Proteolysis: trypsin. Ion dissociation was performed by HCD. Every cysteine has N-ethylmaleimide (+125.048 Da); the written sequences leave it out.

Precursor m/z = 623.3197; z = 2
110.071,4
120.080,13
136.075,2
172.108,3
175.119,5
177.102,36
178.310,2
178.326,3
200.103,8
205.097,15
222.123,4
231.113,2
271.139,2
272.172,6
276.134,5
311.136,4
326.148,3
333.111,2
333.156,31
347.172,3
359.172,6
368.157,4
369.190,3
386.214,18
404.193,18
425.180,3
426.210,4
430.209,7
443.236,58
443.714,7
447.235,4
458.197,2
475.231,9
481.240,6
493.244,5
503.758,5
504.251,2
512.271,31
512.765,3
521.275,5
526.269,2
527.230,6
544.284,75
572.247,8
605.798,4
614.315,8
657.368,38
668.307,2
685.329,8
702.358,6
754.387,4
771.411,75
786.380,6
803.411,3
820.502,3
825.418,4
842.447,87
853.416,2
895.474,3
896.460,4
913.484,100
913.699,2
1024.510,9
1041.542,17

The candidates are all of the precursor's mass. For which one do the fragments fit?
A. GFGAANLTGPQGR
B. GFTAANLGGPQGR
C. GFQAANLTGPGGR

Best fit: C

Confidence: confident
Interpreted peaks:
175.119: y1
386.214: y4
443.236: y5
544.284: y6
657.368: y7
771.411: y8
842.447: y9
913.484: y10
1041.542: y11
521.275: y11++
205.097: b2
333.156: b3
404.193: b4
475.231: b5
702.358: b7
803.411: b8
369.190: y4-NH3
426.210: y5-NH3
526.269: y6-H2O
754.387: y8-NH3
825.418: y9-NH3
895.474: y10-H2O
896.460: y10-NH3
1024.510: y11-NH3
512.271: y11-H2O++
512.765: y11-NH3++
572.247: b6-NH3
685.329: b7-NH3
786.380: b8-NH3
177.102: a2
447.235: a5
614.315: p-H2O++
172.108: internal QA-CO
200.103: internal QA
271.139: internal QAA
276.134: internal FQ
347.172: internal FQA
120.080: immonium F